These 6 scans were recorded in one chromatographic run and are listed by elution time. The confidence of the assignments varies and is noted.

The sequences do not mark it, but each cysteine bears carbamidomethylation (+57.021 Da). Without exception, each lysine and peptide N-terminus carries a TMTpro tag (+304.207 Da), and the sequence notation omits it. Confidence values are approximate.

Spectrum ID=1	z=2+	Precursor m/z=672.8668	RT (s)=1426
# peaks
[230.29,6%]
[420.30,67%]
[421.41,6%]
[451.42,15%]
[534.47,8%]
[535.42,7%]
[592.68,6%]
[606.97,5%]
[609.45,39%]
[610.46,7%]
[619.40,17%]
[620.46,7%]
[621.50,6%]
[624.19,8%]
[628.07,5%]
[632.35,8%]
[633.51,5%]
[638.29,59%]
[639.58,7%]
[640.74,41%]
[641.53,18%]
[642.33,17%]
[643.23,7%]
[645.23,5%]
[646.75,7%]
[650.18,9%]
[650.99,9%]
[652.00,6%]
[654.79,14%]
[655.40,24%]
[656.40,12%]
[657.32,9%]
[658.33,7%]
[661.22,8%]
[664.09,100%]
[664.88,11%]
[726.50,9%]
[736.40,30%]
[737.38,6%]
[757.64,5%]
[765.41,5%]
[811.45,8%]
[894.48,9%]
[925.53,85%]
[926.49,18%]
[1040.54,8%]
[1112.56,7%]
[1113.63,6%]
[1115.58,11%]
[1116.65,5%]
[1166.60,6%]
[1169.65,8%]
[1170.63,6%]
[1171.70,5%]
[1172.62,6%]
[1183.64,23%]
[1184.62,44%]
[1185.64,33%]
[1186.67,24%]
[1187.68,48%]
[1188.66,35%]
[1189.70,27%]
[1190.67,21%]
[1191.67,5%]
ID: N[+0.9840]NSDSAK
How sure: 90%
Backbone bonds with an ion: 4 of 6
Marked peaks:
* 420.30 = b1
* 421.41 = b1 isotope
* 451.42 = y1
* 534.47 = b2
* 609.45 = y3
* 610.46 = y3 isotope
* 664.09 = precursor-18^2
* 736.40 = b4
* 737.38 = b4 isotope
* 811.45 = y5
* 894.48 = b6
* 925.53 = y6
* 926.49 = y6 isotope

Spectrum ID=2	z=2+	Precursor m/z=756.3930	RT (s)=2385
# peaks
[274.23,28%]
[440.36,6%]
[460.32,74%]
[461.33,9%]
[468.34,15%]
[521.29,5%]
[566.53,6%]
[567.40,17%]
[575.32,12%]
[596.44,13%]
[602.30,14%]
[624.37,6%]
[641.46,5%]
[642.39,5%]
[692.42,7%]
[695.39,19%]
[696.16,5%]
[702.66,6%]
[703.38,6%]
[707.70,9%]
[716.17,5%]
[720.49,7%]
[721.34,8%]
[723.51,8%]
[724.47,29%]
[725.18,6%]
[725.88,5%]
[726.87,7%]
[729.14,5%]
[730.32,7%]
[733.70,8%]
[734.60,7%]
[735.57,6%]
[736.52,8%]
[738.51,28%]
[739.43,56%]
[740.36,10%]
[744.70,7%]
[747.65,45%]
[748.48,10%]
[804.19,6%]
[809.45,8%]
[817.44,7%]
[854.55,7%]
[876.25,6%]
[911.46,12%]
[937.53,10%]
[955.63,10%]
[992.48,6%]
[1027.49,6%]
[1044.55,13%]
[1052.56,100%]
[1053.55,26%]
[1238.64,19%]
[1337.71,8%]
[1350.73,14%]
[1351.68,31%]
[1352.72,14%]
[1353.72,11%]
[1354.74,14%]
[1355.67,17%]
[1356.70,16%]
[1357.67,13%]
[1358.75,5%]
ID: YQVNQN[+0.9840]GEVR
How sure: 99%
Backbone bonds with an ion: 8 of 9
From protein: 5'-3' exoribonuclease 1 (Xrn1, D4ABN8)
Location: 806-815
Marked peaks:
* 274.23 = y2
* 440.36 = a1
* 460.32 = y4
* 461.33 = y4 isotope
* 468.34 = b1
* 575.32 = y5
* 596.44 = b2
* 695.39 = b3
* 703.38 = y6
* 747.65 = precursor-18^2
* 809.45 = b4
* 817.44 = y7
* 937.53 = b5
* 1027.49 = y9-17
* 1044.55 = y9
* 1052.56 = b6
* 1053.55 = b6 isotope
* 1238.64 = b8
* 1337.71 = b9

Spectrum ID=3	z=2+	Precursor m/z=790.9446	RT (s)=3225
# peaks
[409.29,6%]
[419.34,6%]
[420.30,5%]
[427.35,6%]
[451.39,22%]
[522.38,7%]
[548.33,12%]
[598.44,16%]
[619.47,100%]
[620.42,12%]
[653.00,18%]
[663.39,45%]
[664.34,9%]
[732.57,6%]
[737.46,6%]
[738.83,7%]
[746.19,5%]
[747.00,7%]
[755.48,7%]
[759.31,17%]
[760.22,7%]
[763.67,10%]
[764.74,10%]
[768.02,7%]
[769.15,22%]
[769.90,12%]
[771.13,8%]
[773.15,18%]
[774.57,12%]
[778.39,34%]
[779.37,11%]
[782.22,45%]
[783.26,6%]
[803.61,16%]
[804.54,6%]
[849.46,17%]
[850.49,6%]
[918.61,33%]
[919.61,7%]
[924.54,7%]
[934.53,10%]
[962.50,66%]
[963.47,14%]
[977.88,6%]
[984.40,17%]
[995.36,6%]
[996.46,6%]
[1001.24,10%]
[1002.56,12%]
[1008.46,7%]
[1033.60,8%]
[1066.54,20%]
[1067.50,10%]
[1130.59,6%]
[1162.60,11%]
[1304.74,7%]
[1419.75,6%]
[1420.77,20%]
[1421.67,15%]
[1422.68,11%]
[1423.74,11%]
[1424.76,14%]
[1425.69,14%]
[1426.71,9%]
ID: NEN[+0.9840]DAIPAK
How sure: 99%
Backbone bonds with an ion: 8 of 8
Marked peaks:
* 419.34 = b1
* 451.39 = y1
* 522.38 = y2
* 548.33 = b2
* 619.47 = y3
* 620.42 = y3 isotope
* 663.39 = b3
* 664.34 = b3 isotope
* 732.57 = y4
* 778.39 = b4
* 779.37 = b4 isotope
* 782.22 = precursor-18^2
* 803.61 = y5
* 804.54 = y5 isotope
* 849.46 = b5
* 850.49 = b5 isotope
* 918.61 = y6
* 919.61 = y6 isotope
* 934.53 = a6
* 962.50 = b6
* 963.47 = b6 isotope
* 1033.60 = y7
* 1130.59 = b8
* 1162.60 = y8

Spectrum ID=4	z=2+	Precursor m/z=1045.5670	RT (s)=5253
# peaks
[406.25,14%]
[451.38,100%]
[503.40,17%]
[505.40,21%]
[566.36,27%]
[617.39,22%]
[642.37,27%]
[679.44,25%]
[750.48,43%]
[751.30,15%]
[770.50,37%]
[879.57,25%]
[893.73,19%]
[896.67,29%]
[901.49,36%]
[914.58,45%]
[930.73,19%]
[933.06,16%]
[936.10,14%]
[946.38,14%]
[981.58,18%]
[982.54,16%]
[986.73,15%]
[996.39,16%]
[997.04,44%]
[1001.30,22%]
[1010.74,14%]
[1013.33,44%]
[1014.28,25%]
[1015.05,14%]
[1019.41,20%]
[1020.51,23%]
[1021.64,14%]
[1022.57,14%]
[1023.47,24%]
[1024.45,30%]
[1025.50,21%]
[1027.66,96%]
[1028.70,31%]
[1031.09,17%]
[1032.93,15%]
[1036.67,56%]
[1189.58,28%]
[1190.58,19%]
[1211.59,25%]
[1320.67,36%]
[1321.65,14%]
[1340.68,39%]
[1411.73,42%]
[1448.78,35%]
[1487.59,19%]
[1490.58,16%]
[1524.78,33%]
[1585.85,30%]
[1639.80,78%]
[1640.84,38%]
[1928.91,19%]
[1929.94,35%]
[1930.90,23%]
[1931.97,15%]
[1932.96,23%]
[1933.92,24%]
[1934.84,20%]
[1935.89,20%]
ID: TVHQMFYEALDK
How sure: 99%
Backbone bonds with an ion: 10 of 11
From protein: Long-chain-fatty-acid--CoA ligase ACSBG1 (Acsbg1, Q924N5)
Location: 101-112
Marked peaks:
* 406.25 = b1
* 451.38 = y1
* 505.40 = b2
* 566.36 = y2
* 642.37 = b3
* 679.44 = y3
* 750.48 = y4
* 751.30 = y4 isotope
* 770.50 = b4
* 879.57 = y5
* 901.49 = b5
* 1036.67 = precursor-18^2
* 1189.58 = y7
* 1190.58 = y7 isotope
* 1211.59 = b7
* 1320.67 = y8
* 1321.65 = y8 isotope
* 1340.68 = b8
* 1411.73 = b9
* 1448.78 = y9
* 1524.78 = b10
* 1585.85 = y10
* 1639.80 = b11
* 1640.84 = b11 isotope

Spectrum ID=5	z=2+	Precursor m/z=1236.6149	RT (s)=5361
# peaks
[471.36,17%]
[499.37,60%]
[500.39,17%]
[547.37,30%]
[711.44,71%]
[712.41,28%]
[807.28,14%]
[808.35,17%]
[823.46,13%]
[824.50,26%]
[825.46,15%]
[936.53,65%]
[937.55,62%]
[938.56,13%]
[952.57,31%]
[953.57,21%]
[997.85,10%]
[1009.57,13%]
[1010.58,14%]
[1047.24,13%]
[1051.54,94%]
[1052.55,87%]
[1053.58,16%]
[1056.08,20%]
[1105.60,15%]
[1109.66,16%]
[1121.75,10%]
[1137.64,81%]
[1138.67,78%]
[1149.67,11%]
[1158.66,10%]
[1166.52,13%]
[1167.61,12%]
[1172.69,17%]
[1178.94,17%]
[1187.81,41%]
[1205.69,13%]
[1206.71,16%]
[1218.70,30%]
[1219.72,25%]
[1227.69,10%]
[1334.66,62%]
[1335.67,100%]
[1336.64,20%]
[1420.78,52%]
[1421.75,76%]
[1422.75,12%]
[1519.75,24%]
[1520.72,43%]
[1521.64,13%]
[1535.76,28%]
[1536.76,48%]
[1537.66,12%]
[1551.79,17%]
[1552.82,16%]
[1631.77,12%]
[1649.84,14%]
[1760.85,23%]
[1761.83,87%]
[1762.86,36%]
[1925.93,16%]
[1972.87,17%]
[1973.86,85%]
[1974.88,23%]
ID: GHPDLQGQ[+0.9840]PADDIFESIGDR
How sure: 60%
Could also be: GHPDLQGQPADDIFESIGDR isolated at M+1, 15%; GHPDLQ[+0.9840]GQPADDIFESIGDR, 10%
From protein: Protein ERGIC-53 (Lman1, Q62902)
Location: 318-337
Marked peaks (first sequence):
* 471.36 = a2
* 499.37 = b2
* 500.39 = b2 isotope
* 547.37 = y5
* 711.44 = b4
* 712.41 = b4 isotope
* 823.46 = y7
* 824.50 = b5
* 825.46 = b5 isotope
* 936.53 = y8
* 952.57 = b6
* 953.57 = b6 isotope
* 1009.57 = b7
* 1047.24 = y19-18^2
* 1051.54 = y9
* 1056.08 = y19^2
* 1149.67 = b19^2 or y10-17
* 1166.52 = y10
* 1167.61 = y10 isotope
* 1218.70 = b9-17
* 1219.72 = b9-17 isotope
* 1227.69 = precursor-18^2
* 1334.66 = y12
* 1421.75 = b11
* 1422.75 = b11 isotope
* 1519.75 = b12-17
* 1520.72 = y14
* 1521.64 = y14 isotope
* 1536.76 = b12
* 1537.66 = b12 isotope
* 1631.77 = y15-17 or b13-18
* 1649.84 = b13
* 1761.83 = y16
* 1762.86 = y16 isotope
* 1925.93 = b15
* 1973.86 = y18
* 1974.88 = y18 isotope

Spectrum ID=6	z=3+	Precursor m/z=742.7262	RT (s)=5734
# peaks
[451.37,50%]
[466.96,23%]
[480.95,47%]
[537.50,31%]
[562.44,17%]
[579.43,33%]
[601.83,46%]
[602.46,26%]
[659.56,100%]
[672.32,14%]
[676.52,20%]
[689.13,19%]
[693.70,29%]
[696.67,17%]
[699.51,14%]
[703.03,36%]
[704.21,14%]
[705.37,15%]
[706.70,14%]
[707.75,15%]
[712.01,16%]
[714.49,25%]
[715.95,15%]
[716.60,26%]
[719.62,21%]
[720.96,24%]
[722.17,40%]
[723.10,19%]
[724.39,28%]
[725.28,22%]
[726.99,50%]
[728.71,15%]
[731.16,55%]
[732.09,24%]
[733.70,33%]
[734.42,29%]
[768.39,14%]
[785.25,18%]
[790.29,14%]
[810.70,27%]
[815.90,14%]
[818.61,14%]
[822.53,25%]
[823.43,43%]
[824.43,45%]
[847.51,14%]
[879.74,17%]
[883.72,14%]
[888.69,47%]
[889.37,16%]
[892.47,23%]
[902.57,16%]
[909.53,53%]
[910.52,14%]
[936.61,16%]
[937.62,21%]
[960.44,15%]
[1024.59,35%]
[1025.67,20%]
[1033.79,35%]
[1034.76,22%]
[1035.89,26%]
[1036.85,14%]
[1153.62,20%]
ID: WANFHLEN[+0.9840]SGWQK
How sure: 99%
Backbone bonds with an ion: 9 of 12
From protein: Plastin-3 (Pls3, Q63598)
Location: 276-288
Marked peaks:
* 451.37 = y1
* 480.95 = b5^2
* 537.50 = b6^2
* 579.43 = y2
* 601.83 = b7^2
* 659.56 = b8^2
* 703.03 = b9^2
* 731.16 = b10^2
* 822.53 = y4
* 823.43 = b4
* 824.43 = b11^2
* 888.69 = b12^2
* 909.53 = y5
* 910.52 = y5 isotope
* 960.44 = b5
* 1024.59 = y6
* 1025.67 = y6 isotope
* 1153.62 = y7

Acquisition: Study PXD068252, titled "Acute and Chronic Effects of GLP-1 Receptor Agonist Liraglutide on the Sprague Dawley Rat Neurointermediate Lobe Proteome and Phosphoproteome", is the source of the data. Material from Rattus norvegicus was analysed. Study of how the GLP-1 receptor agonist liraglutide changes the proteome and phosphoproteome of the rat neurointermediate lobe of the pituitary. Male and female rats received liraglutide or saline vehicle, either once (4 h) or daily for 14 days. Samples were TMT-labelled, pooled and fractionated. Trypsin digestion, TMTpro 16-plex labelling, high pH reversed-phase fractionation (20 fractions), optional TiO2/FeNTA phosphopeptide enrichment, nano-LC-MS/MS on Orbitrap Fusion Lumos. Experimental condition: material: neurointermediate lobe of pituitary; strain: Sprague Dawley; fraction: 12. Protease for the digest: trypsin. MS2 spectra: CID, acquired on Orbitrap Fusion Lumos. Fragment tolerance: 0.5 m/z.